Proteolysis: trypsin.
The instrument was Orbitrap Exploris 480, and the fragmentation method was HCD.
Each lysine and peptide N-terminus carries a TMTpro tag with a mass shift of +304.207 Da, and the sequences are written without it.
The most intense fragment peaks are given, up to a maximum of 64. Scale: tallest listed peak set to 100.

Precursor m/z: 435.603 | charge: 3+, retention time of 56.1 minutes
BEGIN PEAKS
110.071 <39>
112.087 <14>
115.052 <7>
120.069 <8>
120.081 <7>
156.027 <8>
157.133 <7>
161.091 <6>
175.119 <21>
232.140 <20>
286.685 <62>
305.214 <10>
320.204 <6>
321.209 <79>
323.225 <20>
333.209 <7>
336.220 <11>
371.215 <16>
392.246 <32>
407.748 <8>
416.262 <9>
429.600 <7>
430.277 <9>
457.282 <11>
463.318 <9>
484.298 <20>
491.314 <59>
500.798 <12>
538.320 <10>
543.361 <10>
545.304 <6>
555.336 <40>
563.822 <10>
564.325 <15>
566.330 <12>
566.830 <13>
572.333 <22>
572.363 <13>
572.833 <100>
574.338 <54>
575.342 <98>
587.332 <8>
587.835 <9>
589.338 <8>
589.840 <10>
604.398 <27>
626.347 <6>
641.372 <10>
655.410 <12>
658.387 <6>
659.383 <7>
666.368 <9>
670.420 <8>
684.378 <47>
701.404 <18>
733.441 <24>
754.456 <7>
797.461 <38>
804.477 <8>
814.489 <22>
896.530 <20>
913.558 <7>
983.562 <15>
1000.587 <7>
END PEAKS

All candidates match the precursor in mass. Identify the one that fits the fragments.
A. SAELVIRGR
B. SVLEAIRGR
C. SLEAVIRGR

Option: B; peptide: SVLEAIRGR.

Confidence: 0.99
Fragment annotation: {"112.087": "imm. R-NH3", "175.119": "y1", "232.140": "y2", "286.685": "y5++", "305.214": "cleaved tag", "371.215": "y3-NH3", "392.246": "b1", "407.748": "y7++", "429.600": "precursor-H2O+++", "457.282": "y8++", "463.318": "a2", "484.298": "y4-NH3", "491.314": "b2", "555.336": "y5-NH3", "572.363": "y5", "604.398": "b3", "684.378": "y6-NH3", "701.404": "y6", "733.441": "b4", "797.461": "y7-NH3", "804.477": "b5", "814.489": "y7", "896.530": "y8-NH3", "913.558": "y8"}